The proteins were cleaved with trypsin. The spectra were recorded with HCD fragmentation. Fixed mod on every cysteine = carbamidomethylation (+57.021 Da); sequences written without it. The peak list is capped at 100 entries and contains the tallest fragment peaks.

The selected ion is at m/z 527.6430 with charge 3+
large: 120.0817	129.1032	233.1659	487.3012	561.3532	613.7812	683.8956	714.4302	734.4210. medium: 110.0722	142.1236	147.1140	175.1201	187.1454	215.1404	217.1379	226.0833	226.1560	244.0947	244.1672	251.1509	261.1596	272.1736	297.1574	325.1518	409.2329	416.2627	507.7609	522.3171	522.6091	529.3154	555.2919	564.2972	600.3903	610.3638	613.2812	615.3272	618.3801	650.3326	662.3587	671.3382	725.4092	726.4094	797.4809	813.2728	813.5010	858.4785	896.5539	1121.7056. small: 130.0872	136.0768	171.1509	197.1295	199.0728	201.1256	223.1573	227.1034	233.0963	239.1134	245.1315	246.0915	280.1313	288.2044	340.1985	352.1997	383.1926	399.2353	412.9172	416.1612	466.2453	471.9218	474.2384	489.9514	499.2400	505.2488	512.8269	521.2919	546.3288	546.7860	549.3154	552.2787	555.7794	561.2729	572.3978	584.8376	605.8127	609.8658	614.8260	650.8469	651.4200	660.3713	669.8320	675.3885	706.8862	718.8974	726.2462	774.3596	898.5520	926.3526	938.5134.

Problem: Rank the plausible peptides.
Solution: ITMNPKVFKLHPR
How sure: 0.99

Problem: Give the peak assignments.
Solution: y12(2+) at 734.42; y9(2+) at 561.35; imm(F) at 120.08; y11(2+) at 683.90; internal-PKVFK at 600.39; imm(H) at 110.07; y10(2+) at 618.38; y1 at 175.12; y6 at 797.48; y7 at 896.55; a2 at 187.15; y2 at 272.17; b2 at 215.14; y3 at 409.23; y4 at 522.32; y9 at 1121.71; y12-H2O(2+) at 725.41; y10-NH3(2+) at 609.87; b2-H2O at 197.13; y8(2+) at 512.83; y12(3+) at 489.95; internal-NPK at 340.20; y11-NH3(2+) at 675.39